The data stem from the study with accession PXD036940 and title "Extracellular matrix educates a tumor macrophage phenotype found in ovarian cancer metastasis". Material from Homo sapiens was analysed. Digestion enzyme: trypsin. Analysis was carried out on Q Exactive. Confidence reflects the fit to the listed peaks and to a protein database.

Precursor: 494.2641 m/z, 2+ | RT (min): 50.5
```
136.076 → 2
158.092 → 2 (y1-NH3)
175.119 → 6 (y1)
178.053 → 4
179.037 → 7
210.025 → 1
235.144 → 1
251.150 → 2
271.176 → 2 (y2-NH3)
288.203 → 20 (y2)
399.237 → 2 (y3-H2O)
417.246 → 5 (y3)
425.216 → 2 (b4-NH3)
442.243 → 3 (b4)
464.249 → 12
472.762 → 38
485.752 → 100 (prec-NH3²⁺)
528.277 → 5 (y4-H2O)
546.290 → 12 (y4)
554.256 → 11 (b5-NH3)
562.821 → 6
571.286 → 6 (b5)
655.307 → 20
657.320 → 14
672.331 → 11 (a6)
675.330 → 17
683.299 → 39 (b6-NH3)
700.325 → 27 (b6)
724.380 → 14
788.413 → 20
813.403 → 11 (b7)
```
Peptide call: DGLREEIR
ID confidence: secure, 98%
Chemical formula: C40H70N14O15
Precursor error: -0.9 ppm
Backbone bonds with an ion: 4 of 7
Source protein: Syncoilin (SYNC, Q9H7C4)
Neutral mass: 986.514 Da
Stretches of unproven order: D1-R4